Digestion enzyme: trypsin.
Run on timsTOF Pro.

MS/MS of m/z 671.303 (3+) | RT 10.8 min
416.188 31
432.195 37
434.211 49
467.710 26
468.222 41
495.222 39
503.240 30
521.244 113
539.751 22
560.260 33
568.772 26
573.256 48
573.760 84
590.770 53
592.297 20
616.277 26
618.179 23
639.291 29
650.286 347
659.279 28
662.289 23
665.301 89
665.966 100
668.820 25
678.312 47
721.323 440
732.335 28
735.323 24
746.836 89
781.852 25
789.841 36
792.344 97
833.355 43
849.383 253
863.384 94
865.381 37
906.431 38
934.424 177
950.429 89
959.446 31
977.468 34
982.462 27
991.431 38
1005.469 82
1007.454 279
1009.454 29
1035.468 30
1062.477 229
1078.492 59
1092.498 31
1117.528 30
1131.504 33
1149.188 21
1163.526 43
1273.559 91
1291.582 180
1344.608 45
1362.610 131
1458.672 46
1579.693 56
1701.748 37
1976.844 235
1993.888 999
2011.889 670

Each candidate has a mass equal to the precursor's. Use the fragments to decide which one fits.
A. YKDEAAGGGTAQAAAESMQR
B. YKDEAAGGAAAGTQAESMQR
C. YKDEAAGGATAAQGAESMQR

B

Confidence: almost certain, 99%
Annotation: y7-H2O++ = 416.188; b9++ = 432.195; y3 = 434.211; b10++ = 467.710; y9-H2O++ = 495.222; b11++ = 503.240; y4 = 521.244; y10++ = 539.751; b13-H2O++ = 573.256; b13-NH3++ = 573.760; y13++ = 639.291; y5 = 650.286; y14-NH3++ = 659.279; prec-H2O+++ = 665.301; b6 = 678.312; y6 = 721.323; b7 = 735.323; b17++ = 789.841; b8 = 792.344; y7 = 849.383; b9 = 863.384; a10 = 906.431; b10 = 934.424; y8 = 950.429; a11 = 977.468; b11 = 1005.469; y9 = 1007.454; b12 = 1062.477; y10 = 1078.492; y11-H2O = 1131.504; b13 = 1163.526; b14-H2O = 1273.559; b14 = 1291.582; b15-H2O = 1344.608; b15 = 1362.610; y16-H2O = 1458.672; prec = 2011.889